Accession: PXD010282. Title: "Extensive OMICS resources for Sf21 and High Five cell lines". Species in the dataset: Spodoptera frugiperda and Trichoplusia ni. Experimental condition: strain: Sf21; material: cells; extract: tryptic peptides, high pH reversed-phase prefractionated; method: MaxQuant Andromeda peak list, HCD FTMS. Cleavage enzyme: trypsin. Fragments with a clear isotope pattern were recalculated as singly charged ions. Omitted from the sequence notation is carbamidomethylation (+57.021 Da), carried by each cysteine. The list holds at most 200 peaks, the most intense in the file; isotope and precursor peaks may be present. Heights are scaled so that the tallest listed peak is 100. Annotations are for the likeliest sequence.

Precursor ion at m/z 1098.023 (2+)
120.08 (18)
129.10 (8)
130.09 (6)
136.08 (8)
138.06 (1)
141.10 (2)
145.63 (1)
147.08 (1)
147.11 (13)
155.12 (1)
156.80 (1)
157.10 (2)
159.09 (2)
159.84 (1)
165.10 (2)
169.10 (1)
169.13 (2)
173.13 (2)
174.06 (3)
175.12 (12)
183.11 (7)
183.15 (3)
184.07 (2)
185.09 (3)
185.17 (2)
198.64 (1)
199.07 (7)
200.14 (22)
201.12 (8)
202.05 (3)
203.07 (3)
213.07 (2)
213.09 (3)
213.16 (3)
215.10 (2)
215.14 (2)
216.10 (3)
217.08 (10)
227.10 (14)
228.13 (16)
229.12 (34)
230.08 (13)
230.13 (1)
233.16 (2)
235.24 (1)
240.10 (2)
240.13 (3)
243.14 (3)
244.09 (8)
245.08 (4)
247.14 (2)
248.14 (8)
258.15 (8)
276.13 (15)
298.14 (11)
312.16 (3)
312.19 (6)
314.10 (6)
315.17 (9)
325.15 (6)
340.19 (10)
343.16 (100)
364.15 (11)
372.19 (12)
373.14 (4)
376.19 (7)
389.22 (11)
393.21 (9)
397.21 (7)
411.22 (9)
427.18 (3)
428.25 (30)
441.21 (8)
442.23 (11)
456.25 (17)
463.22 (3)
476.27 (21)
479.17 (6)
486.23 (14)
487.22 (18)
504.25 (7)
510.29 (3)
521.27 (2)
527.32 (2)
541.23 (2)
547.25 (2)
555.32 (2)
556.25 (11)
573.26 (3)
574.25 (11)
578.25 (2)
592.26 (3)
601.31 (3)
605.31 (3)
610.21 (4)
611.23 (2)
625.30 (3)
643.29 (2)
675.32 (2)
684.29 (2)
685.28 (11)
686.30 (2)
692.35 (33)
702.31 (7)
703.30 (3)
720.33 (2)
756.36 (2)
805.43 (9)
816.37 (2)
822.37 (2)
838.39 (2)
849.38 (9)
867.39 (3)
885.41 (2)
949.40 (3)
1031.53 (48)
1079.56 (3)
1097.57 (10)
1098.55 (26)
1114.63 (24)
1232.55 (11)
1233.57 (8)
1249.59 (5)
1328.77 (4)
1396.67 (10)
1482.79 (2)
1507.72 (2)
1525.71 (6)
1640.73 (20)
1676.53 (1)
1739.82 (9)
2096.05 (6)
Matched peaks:
mz,ion
120.08,Imm-F
129.10,y1-H2O
130.09,y1-NH3
147.11,y1
159.09,Imm-W
185.17,internal-IV-CO
199.07,internal-SE-H2O
200.14,internal-NI-CO
201.12,a2
213.16,internal-IV
215.10,internal-VD
215.14,internal-EI-CO
217.08,internal-SE
227.10,internal-PE
228.13,internal-NI
229.12,b2
230.08,internal-DN
243.14,internal-EI
245.08,internal-DE
258.15,y2-H2O
315.17,a3
325.15,b3-H2O
340.19,internal-PEI
343.16,b3
428.25,a4
442.23,internal-DNIV
456.25,b4
476.27,y4
555.32,b5
605.31,y5
625.30,y10++
643.29,internal-PEISES
675.32,y6-NH3
692.35,y6
805.43,y7
1031.53,y9
1232.55,y10-NH3
1249.59,y10
1396.67,y11
1507.72,y12-H2O
1525.71,y12
1640.73,y13
1739.82,y14
First choice: LDNIVDEFW(diox)PEISESIEK (prob. 0.90)
Modified residues: dioxidation on W9
Formula: C98H147N21O36
Monoisotopic mass: 2194.0318 Da
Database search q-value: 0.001
Organism: Spodoptera frugiperda
Measured neutral mass: 2194.031 Da